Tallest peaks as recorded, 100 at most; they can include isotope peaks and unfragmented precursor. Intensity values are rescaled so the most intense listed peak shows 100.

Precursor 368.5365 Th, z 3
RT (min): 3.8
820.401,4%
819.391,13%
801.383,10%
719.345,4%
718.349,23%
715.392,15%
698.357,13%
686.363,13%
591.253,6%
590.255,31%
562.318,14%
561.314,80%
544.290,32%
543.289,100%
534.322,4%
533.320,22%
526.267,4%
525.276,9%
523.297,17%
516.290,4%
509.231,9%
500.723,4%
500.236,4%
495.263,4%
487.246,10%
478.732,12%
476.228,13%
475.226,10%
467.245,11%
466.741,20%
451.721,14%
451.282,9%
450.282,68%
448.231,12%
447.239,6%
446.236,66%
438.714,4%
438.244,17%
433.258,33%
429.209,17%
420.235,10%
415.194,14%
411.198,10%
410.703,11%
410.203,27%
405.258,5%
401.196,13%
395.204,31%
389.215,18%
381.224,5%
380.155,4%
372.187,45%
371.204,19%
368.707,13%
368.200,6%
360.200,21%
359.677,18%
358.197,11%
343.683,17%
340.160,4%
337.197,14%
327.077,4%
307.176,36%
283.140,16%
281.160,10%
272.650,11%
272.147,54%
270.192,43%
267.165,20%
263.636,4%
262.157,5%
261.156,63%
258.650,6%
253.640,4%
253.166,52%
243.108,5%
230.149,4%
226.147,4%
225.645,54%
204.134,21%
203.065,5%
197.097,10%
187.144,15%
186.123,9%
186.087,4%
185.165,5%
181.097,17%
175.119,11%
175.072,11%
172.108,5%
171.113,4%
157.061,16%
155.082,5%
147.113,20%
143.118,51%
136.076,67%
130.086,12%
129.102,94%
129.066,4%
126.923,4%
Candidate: LRYQPGQGGK
Estimated confidence: high, 99%
Other candidates: -
PTMs: none | Chemical formula: C48H78N16O14 | Calculated mass: 1102.5883 Da | Explained intensity: 56% | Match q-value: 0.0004 | Cleavage: one end was not made by the enzyme | Stretches of unproven order: L1-R2
Interpreted peaks: y1-18 = 129.102, y1-17 = 130.086, immonium Y = 136.076, y1 = 147.113, int. PG = 155.082, int. GQ = 186.087, y2-18 = 186.123, y2 = 204.134, int. GQG = 243.108, b2-17 = 253.166, y3 = 261.156, y3 isotope = 262.157, y6-17^2 = 263.636, b2 = 270.192, y6^2 = 272.147, y6^2 isotope = 272.650, b4^2 = 281.160, int. QPG = 283.140, int. PGQG = 340.160, b6^2 = 358.197, y4-18 = 371.204, y4-17 = 372.187, y4 = 389.215, a3 = 405.258, int. QPGQ = 411.198, y5-17 = 429.209, b3 = 433.258, y5 = 446.236, y5 isotope = 447.239, int. RYQ = 448.231, y9-17^2 = 487.246, y6-17 = 526.267, a4 = 533.320, a4 isotope = 534.322, y6 = 543.289, y6 isotope = 544.290, b4 = 561.314, b4 isotope = 562.318, b6-17 = 698.357, b6 = 715.392

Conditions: Proteins were proteolysed with trypsin. Fragmentation = HCD.